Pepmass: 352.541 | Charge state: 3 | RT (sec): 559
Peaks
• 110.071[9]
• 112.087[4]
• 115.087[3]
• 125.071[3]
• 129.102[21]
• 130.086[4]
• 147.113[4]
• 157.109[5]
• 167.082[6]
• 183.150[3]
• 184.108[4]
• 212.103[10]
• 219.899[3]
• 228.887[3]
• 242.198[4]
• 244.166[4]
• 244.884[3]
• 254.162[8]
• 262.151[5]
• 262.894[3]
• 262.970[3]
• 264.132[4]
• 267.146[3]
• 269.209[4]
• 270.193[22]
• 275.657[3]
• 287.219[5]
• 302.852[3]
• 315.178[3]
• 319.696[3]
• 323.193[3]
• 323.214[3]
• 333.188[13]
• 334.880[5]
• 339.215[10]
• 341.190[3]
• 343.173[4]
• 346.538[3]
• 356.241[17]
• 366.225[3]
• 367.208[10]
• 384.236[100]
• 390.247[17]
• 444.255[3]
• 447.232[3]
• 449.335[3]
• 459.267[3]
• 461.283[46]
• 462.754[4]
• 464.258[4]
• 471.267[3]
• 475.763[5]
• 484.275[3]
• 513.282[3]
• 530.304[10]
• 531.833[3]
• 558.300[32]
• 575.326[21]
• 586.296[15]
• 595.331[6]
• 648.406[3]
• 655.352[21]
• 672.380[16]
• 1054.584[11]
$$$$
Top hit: RLNPNASRK (99%)
Modified residues: none | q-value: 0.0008 | Protein match: RNA-binding protein NOB1 (NOB1, Q9ULX3) | Location: 398-406 | Residues whose order the peaks leave open: R1-L2, S7-R8
Peak assignments: 112.09 = immonium R-NH3, 129.10 = y1-H2O, 130.09 = y1-NH3, 147.11 = y1, 184.11 = b3-NH3(2+), 212.10 = int NP, 242.20 = a2, 270.19 = b2, 315.18 = int ASR, 346.54 = precursor-H2O(3+), 356.24 = a3, 366.23 = b3-H2O, 367.21 = b3-NH3, 384.24 = b3, 390.25 = y3, 444.26 = y4-NH3, 461.28 = y4, 464.26 = b4-NH3, 558.30 = y5-NH3, 575.33 = y5, 595.33 = b5, 655.35 = y6-NH3, 672.38 = y6

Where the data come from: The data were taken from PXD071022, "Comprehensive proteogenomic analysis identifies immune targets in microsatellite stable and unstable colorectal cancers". The specimen is from Homo sapiens. Recorded for this sample: material: primary tumor tissue (colon); clinical group: colorectal adenocarcinoma; extract: HLA class I peptides (W6/32 immunoprecipitation). Peptides analyzed as is, no protease digest. The peptides were measured on Orbitrap Ascend.